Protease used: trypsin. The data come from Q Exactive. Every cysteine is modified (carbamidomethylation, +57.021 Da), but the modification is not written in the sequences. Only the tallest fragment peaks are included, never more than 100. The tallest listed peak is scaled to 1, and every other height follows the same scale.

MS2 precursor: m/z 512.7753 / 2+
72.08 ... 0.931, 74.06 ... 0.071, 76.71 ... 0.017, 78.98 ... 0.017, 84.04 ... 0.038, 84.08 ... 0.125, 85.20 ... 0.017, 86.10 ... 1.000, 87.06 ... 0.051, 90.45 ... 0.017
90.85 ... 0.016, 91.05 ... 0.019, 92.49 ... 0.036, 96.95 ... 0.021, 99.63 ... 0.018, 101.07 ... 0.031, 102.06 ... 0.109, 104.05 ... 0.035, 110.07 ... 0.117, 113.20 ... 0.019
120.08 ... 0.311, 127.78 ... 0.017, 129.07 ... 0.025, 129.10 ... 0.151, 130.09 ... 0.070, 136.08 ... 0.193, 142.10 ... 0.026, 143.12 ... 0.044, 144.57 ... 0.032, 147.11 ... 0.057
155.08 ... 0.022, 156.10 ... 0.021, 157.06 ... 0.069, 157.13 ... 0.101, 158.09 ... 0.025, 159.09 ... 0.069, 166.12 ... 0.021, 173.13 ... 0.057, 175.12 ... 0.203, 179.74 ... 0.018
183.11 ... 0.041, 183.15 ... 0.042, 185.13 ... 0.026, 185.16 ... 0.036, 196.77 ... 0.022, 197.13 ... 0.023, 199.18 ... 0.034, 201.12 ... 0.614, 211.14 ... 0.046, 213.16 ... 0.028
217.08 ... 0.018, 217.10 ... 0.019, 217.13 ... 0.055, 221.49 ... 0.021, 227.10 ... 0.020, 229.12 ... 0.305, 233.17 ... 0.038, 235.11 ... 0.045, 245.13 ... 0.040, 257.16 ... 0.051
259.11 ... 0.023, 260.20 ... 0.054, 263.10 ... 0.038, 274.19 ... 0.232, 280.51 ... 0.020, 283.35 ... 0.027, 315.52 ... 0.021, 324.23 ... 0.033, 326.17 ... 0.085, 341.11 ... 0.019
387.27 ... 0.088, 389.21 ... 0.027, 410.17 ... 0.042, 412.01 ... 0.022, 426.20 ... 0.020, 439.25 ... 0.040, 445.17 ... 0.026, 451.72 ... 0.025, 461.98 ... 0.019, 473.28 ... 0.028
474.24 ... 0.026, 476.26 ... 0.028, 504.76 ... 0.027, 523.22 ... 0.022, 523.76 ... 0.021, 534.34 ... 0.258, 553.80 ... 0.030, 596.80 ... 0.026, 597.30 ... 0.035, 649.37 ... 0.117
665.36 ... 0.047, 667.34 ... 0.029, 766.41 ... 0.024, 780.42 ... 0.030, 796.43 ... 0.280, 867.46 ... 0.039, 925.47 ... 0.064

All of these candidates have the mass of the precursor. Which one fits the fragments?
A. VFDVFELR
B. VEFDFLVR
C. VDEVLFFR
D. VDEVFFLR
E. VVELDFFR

B. Matched b and y ions per candidate: 2 for A, 8 for B, 2 for C, 2 for D and 2 for E.

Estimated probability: 0.99
Fragment matches: 86.10 is Imm-L/I, 72.08 is Imm-V, 201.12 is a2, 120.08 is Imm-F, 229.12 is b2, 796.43 is y6, 534.34 is y4, 274.19 is y2, 175.12 is y1, 649.37 is y5, 102.06 is Imm-E, 387.27 is y3, 925.47 is y7, 257.16 is y2-17, 235.11 is internal-FD-28, 410.17 is internal-FDF, 263.10 is internal-FD, 84.04 is Imm-E-18, 185.16 is internal-LV-28, 213.16 is internal-LV, 158.09 is y1-17